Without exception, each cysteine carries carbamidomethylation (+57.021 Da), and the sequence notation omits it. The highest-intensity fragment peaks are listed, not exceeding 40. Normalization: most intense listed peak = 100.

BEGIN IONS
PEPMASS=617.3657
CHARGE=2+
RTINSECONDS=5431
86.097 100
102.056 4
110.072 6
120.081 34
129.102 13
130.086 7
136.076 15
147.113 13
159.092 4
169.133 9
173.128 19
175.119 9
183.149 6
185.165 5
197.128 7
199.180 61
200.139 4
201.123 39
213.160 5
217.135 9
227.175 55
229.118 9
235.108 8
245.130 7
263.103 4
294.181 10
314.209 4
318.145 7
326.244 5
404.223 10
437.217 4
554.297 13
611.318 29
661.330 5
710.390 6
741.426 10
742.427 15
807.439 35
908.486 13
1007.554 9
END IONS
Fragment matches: 147.113 y1 | 294.181 y2 | 554.297 y4 | 611.318 y5 | 710.390 y6 | 807.439 y7 | 404.223 y7++ | 908.486 y8 | 1007.554 y9 | 227.175 b2 | 326.244 b3 | 129.102 y1-H2O | 130.086 y1-NH3 | 199.180 a2 | 169.133 internal PV-CO | 173.128 internal VT-CO | 185.165 internal LV-CO | 197.128 internal PV | 201.123 internal VT | 213.160 internal LV | 314.209 internal LVT | 318.145 internal GPY | 661.330 internal PVGPYF | 86.097 imm(L/I) | 120.081 imm(F) | 136.076 imm(Y)
Proposed sequence: ILVTPVGPYFK
Est. probability: 99%
Calculated monoisotopic mass: 1232.7169 Da
Share of listed intensity explained: 84%
Bond coverage: 8 of 10
Neutral mass: 1232.717 Da

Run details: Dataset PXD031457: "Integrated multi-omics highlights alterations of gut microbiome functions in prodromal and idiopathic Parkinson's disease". Experimental condition: organism: human gut metagenome; material: feces. Proteins were proteolysed with trypsin. Spectra from Q Exactive HF.